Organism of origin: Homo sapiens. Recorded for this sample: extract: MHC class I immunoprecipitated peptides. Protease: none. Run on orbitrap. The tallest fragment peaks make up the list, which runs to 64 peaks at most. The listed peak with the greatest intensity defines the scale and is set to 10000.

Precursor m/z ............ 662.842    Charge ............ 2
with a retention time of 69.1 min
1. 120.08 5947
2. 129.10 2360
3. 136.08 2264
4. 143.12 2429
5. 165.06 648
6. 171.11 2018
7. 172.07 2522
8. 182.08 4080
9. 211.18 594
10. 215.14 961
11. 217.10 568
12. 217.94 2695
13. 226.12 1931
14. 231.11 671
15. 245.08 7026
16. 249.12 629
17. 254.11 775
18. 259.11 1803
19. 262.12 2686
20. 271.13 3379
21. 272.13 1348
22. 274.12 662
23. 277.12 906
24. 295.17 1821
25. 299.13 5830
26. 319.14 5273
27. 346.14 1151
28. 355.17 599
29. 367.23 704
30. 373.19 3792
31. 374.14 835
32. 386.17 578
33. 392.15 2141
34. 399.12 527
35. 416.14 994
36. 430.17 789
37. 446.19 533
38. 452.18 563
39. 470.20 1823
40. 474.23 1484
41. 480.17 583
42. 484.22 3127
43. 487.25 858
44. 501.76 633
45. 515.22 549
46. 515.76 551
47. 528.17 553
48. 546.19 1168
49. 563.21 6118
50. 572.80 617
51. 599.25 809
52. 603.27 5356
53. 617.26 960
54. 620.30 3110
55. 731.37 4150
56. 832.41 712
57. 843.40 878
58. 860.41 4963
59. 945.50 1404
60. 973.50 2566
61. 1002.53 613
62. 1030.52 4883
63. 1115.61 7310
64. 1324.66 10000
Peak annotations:
* 182.08 = y1
* 295.17 = y2
* 474.23 = b3
* 603.27 = b4
* 731.37 = b5
* 860.41 = b6
* 973.50 = b7
* 487.25 = b7²⁺
* 1030.52 = b8
* 515.76 = b8²⁺
* 832.41 = a6
* 945.50 = a7
* 1002.53 = a8
* 136.08 = immonium Y
Hits:
1. RWMEKELGLY (0.99)
PTMs: none
Monoisotopic mass: 1323.6645 Da
Bond coverage: 7 of 9
Protein match: Lysine-specific demethylase 5C (KDM5C, P41229)
Location: 1117-1126
Species: Homo sapiens